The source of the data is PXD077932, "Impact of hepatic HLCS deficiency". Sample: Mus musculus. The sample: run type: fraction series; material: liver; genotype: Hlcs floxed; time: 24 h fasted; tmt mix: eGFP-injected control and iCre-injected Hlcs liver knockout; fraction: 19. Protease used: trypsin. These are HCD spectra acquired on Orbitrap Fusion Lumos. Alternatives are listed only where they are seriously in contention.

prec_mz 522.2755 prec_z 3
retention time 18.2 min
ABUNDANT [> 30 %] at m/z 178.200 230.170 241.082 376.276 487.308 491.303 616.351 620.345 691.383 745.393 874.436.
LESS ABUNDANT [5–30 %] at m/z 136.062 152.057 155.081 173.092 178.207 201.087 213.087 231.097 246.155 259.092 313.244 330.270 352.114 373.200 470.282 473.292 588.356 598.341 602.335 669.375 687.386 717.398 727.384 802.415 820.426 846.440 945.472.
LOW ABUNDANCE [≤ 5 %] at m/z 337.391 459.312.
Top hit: K(+229.16)EEEEAEDK(+229.16) - possible; alternatively (+229.16)-KEEEEAEDK(+229.16) - possible
Positional isomers that this scan does not fully resolve.
Source protein: Calreticulin (Calr, P14211) | Precursor neutral mass: 1563.805 Da
Annotation, taking the likeliest candidate: 173.092: int(EA-CO) | 201.087: int(EA) | 230.170: tag ion | 231.097: int(EE-CO) | 241.082: int(EE-H2O) | 246.155: y2 2+ | 259.092: int(EE) | 330.270: a1 | 373.200: b4 2+ | 376.276: y1 | 459.312: a2 | 470.282: b2-NH3 | 473.292: y2-H2O | 487.308: b2 | 491.303: y2 | 588.356: a3 | 598.341: b3-H2O | 602.335: y3-H2O | 616.351: b3 | 620.345: y3 | 691.383: y4 | 717.398: a4 | 727.384: b4-H2O | 745.393: b4 | 802.415: y5-H2O | 820.426: y5 | 846.440: a5 | 874.436: b5 | 945.472: b6